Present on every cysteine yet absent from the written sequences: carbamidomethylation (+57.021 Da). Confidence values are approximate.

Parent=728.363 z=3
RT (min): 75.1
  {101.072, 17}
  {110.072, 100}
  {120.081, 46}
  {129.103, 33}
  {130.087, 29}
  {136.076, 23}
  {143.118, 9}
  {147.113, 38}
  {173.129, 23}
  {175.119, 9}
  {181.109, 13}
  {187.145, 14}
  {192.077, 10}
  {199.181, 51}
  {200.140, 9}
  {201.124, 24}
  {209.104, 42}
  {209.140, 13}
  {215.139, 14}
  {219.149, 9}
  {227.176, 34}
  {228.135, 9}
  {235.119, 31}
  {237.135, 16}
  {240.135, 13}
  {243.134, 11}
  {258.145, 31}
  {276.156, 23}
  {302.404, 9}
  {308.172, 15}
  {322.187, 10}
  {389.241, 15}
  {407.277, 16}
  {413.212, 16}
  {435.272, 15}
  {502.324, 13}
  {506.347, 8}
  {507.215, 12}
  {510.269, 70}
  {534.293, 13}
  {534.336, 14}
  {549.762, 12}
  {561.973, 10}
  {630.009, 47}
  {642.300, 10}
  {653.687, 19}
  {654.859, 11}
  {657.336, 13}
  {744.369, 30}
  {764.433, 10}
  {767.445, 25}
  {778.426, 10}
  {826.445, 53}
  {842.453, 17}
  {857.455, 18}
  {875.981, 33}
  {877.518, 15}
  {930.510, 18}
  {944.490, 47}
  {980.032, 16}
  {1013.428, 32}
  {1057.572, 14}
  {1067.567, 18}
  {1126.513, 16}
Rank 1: VFGHSGGPCGGLLSLSFPHEK
Conf.: very high, 99%
PTMs: only the fixed ones
Theoretical neutral mass: 2182.0630 Da
Bonds covered: 11 of 20
Source protein: Rho guanine nucleotide exchange factor 39 (ARHGEF39, Q8N4T4)
Taxon: Homo sapiens
Neutral mass: 2182.067 Da
What each peak is:
* 147.11 = y1
* 276.16 = y2
* 413.21 = y3
* 510.27 = y4
* 657.34 = y5
* 744.37 = y6
* 857.46 = y7
* 944.49 = y8
* 1057.57 = y9
* 642.30 = b7
* 1013.43 = b11
* 507.22 = b11(2+)
* 1126.51 = b12
* 129.10 = y1-18
* 130.09 = y1-17
* 258.15 = y2-18
* 219.15 = a2
* 228.14 = int. GGL
* 110.07 = imm. H
* 120.08 = imm. F
Probable second peptide in the scan: LLAHVTLELQHYHQLLEK, 3+, precursor 729.08. Ions: b2 227.18, y3 389.24, b4 435.27, y4 502.32, y6 767.45, b8 877.52, y7 930.51, y8 1067.57

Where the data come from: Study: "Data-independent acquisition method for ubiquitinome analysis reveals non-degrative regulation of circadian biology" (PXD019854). Sample species: Homo sapiens. The protease here was trypsin. Fragmentation: HCD; instrument: Q Exactive.